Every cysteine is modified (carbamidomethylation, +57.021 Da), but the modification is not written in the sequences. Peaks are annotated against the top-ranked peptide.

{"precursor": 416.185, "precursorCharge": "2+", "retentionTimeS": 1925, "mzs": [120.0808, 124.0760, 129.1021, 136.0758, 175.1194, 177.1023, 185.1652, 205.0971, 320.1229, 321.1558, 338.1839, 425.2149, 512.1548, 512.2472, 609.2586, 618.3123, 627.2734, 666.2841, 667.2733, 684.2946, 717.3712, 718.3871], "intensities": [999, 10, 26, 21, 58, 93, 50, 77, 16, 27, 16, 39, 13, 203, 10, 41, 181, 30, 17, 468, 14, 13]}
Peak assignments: 175.1194 (y1); 338.1839 (y2); 425.2149 (y3); 512.2472 (y4); 627.2734 (y5); 684.2946 (y6); 205.0971 (b2); 320.1229 (b3); 321.1558 (y2-NH3); 609.2586 (y5-H2O); 666.2841 (y6-H2O); 667.2733 (y6-NH3); 177.1023 (a2); 120.0808 (F immonium); 136.0758 (Y immonium)
Proposed sequence: FGN[Deamidated]SSYR
Estimated probability: 0.99
PTMs: deamidation on N3
Molecular formula: C36H50N10O13
Calculated monoisotopic mass: 830.3559 Da
Explained intensity: 93%
Cleavages seen: 6 of 6
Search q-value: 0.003
Order taken from the database: none

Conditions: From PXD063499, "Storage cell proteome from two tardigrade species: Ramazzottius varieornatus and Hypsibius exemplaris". The study's record names Ramazzottius varieornatus and Hypsibius exemplaris. Storage cells from 100 starved adults per replicate isolated in HBSS, filtered (35 µm), processed with iST kit (lysis, trypsin digestion); nanoLC C18 120 min gradient, Orbitrap Exploris 480 with FAIMS (CV -45/-60), DDA HCD. Experimental condition: material: storage cells; treatment: starved 48 h. Enzyme: trypsin. Peptides were fragmented with HCD and the spectra were recorded on Orbitrap Exploris 480.